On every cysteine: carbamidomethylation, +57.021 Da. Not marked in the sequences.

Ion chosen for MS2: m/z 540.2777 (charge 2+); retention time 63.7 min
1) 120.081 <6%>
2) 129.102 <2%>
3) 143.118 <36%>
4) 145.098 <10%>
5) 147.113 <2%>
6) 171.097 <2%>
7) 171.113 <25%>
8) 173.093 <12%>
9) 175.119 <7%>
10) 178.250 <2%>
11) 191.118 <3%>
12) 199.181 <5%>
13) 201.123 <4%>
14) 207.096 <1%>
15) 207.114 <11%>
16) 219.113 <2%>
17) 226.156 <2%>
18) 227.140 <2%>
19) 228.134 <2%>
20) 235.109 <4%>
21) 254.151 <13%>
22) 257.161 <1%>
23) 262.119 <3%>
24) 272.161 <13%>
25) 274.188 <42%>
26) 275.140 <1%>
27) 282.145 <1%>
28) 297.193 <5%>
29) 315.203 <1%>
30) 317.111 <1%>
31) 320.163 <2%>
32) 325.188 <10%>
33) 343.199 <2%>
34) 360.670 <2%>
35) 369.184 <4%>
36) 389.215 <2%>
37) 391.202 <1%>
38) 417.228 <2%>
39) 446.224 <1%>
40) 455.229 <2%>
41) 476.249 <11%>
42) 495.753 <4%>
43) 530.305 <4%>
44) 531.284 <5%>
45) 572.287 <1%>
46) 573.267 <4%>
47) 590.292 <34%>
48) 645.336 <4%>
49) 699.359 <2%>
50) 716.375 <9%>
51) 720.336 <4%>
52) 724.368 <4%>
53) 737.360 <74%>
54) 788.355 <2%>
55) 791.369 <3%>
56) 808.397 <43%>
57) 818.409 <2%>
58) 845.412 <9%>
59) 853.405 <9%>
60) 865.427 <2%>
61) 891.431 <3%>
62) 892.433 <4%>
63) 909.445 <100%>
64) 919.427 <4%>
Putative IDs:
1) AVTAFNSDVR (0.99)
Molecular formula: C46H74N14O16; Precursor mass error: +0.1 ppm; Share of listed intensity explained: 83%; Bonds covered: 8 of 9; Measured neutral mass: 1078.541 Da
Peaks accounted for:
909.445,y8
737.360,y6
808.397,y7
274.188,y2
143.118,a2
590.292,y5
171.113,b2
272.161,b3
254.151,b3-H2O
173.093,TA internal
476.249,y4
145.098,TA-CO internal
325.188,b4-H2O
175.119,y1
120.081,imm F
720.336,y6-NH3
573.267,y5-NH3
369.184,y6^2
201.123,VT internal
495.753,y9-H2O^2
891.431,y8-H2O
262.119,FN internal
191.118,AF-CO internal
791.369,y7-NH3
320.163,TAF internal
389.215,y3
343.199,b4
219.113,AF internal
455.229,y8^2
360.670,y6-NH3^2
788.355,b8-H2O
446.224,y8-H2O^2
317.111,NSD internal
572.287,y5-H2O
315.203,a4
257.161,y2-NH3

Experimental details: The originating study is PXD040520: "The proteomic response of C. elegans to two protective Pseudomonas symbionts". The biological source of the sample is Caenorhabditis elegans. Sample details: material: whole body; genotype: wild type; treatment: Pseudomonas lurida MYb11; time: 12 h post L4 (young adult); medium: peptone-free medium plates. The proteins were cleaved with trypsin. How were the spectra acquired? On Orbitrap Fusion Lumos, using HCD.